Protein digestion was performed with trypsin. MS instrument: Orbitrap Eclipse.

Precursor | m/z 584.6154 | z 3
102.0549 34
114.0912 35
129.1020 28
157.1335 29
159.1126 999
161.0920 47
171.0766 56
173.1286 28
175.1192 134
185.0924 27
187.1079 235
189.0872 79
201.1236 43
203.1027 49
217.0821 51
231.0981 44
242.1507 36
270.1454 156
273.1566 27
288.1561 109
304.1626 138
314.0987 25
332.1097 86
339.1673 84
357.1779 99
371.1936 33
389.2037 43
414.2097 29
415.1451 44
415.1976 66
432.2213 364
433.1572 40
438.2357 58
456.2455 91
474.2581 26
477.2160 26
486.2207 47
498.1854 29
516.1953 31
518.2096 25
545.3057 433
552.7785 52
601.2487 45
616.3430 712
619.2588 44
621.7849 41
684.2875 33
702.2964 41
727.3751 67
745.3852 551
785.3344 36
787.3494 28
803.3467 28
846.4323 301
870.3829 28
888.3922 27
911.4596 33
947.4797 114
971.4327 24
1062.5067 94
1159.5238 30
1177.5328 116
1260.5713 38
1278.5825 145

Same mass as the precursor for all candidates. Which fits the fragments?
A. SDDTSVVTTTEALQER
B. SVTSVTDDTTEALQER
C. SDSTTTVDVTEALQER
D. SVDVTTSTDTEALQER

The answer is B. Ion types: b and y; matched: 9 for A, 15 for B, 8 for C and 10 for D.

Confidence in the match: 99%
Fragment matches: 102.0549 = E immonium, 159.1126 = a2, 161.0920 = int(TS-CO), 171.0766 = int(TS-H2O), 173.1286 = int(VT-CO), 175.1192 = y1, 185.0924 = int(TT-H2O), 187.1079 = b2, 189.0872 = int(TS), 201.1236 = int(VT), 203.1027 = int(TT), 217.0821 = int(TD), 231.0981 = int(TE), 242.1507 = int(LQ), 270.1454 = b3-H2O, 273.1566 = y4(2+), 288.1561 = b3, 304.1626 = y2, 314.0987 = int(TDD-H2O), 332.1097 = int(TDD), 357.1779 = b4-H2O, 371.1936 = int(LQE), 389.2037 = int(TSVT), 414.2097 = y3-H2O, 415.1976 = y3-NH3, 432.2213 = y3, 433.1572 = int(TDDT), 456.2455 = b5-H2O, 474.2581 = b5, 545.3057 = y4, 616.3430 = y5, 727.3751 = y6-H2O, 745.3852 = y6, 787.3494 = b8-H2O, 846.4323 = y7, 888.3922 = b9-H2O, 947.4797 = y8, 1062.5067 = y9, 1159.5238 = y10-H2O, 1177.5328 = y10, 1260.5713 = y11-H2O, 1278.5825 = y11